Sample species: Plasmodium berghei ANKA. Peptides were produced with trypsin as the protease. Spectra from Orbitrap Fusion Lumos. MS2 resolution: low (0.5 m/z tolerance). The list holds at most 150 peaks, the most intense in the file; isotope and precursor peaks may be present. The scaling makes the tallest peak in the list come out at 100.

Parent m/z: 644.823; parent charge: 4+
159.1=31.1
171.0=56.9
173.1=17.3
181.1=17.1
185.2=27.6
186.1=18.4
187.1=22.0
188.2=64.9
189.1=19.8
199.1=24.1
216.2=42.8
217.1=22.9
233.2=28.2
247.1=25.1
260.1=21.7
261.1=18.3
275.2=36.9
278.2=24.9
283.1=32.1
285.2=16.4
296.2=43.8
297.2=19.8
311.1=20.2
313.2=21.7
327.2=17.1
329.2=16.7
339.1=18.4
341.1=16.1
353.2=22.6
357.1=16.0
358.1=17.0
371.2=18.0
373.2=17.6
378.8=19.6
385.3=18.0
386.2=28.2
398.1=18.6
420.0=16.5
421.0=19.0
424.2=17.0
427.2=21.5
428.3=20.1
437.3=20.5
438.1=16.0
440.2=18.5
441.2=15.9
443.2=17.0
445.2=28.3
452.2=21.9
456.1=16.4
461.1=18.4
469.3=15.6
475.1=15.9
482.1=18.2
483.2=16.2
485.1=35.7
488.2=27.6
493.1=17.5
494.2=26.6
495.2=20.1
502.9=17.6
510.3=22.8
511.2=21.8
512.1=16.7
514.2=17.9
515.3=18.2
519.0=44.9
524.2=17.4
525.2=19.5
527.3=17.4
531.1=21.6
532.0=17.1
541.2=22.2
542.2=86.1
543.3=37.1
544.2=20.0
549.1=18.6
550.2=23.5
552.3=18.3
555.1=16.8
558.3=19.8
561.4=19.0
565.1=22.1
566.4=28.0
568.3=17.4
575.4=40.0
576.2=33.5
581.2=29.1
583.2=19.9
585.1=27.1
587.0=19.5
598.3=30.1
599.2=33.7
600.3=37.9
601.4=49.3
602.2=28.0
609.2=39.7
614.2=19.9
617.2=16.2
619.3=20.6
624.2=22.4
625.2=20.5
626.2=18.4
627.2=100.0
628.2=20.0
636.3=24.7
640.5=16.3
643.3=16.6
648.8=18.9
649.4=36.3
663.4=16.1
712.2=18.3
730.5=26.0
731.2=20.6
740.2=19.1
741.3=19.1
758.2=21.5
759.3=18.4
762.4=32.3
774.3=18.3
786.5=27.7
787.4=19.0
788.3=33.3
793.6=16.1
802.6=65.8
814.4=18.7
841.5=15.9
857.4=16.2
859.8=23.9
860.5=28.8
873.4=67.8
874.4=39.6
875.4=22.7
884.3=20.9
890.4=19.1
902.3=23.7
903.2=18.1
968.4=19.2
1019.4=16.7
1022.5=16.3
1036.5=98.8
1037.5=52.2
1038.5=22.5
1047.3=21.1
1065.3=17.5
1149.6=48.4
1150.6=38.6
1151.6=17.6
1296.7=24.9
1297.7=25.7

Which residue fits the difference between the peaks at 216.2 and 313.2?
Gap: 97.0 | Match: proline (P) | Residue mass: 97.1

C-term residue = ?
Lysine (K)

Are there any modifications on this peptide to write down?
Yes, the peptide carries carbamidomethylation on K17.

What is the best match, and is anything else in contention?
NTPPTMDTDGSYFLYSK[Carbamidomethyl]LNVKK - 90%

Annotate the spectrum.
188.2 a2, 216.2 b2, 275.2 y2, 285.2 a3, 313.2 b3, 488.2 y4, 519.0 y8++, 575.4 y9++, 601.4 y5, 730.5 y11++, 786.5 y6, 802.6 y13++, 873.4 y7, 874.4 y7 isotope, 1036.5 y8, 1037.5 y8 isotope, 1149.6 y9, 1150.6 y9 isotope, 1296.7 y10

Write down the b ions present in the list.
b2 and b3.

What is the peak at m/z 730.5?
m/z 730.5 is identified as y11++, representing the last 11 residues (YFLYSKLNVKK), charge 2+.